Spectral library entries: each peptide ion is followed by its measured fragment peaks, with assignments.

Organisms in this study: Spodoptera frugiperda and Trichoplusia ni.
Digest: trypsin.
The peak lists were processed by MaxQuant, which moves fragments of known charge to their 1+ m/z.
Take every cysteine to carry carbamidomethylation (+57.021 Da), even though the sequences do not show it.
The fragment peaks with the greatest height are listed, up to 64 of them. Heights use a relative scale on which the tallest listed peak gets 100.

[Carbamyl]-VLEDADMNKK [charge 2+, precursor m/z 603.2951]
129.1026 4 y1-H2O+
143.0817 37 b1+
147.1130 4 y1+
185.1651 15
211.1442 7
213.1599 10
215.1391 8 internal LE-CO
226.1187 3
228.1699 2 a2+
231.1489 2
239.1379 3
243.1326 10 internal LE
245.0759 2 internal ED
256.1655 20 b2+
275.2078 6 y2+
302.0983 4 internal DAD
342.2018 2
357.1600 1
358.1612 9 internal LED
361.1192 1 internal DMN
368.1824 3
372.2239 3 y3-NH3+
388.1869 2
389.2521 9 y3+
413.1300 4
431.1409 2 internal EDAD
459.2235 3
503.2636 2 y4-NH3+
514.2461 2
520.2916 17 y4+
544.2327 3
562.1816 2
635.3177 15 y5+
658.2507 2
675.2806 2
676.2290 2
688.3414 2 y6-H2O+
689.3297 1 y6-NH3+
706.3560 28 y6+
803.3749 3 y7-H2O+
804.3531 5 y7-NH3+
821.3763 4
821.3830 70 y7+
915.3843 2
932.4126 37 y8-H2O+
950.4257 100 y8+
952.4140 2
1028.4871 2
1045.5021 3 y9-H2O+
1046.4905 6 y9-NH3+
1063.5095 91 y9+
1144.5565 1
1162.5780 16
1188.5590 12
1205.5803 16 precursor+
Probability: 90%

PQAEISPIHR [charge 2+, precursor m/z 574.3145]
141.3309 1
142.4307 1
171.1122 2
175.1187 15 y1+
178.2115 4
186.0867 2
198.1231 12 a2+
203.8444 2
226.1187 35 b2+
228.1338 2
233.1315 2
235.1080 2
261.1262 6
295.1495 3 y2-NH3+
297.1556 10 b3+
299.1698 2
312.1784 3 y2+
314.1707 4 internal AEI
330.7552 2
373.2073 6
426.1955 11 b4+
444.2261 9
461.2073 3
474.2622 2
480.7477 3
516.7869 8 y9-H2O++
517.2788 6 y9-NH3++
522.3167 19 y4+
525.7833 2 y9++
537.8666 2
539.2869 2 b5+
556.7941 9
557.2877 2
565.7911 2
609.3496 36 y5+
722.4309 30 y6+
731.9150 2
751.3626 7
850.4357 3
851.4747 32 y7+
904.4755 2
905.4872 6 y8-NH3+
921.4681 6
922.5109 100 y8+
1033.5415 13 y9-NH3+
1035.5162 2
1050.5710 28 y9+
1147.6235 36 precursor+
Probability: 99%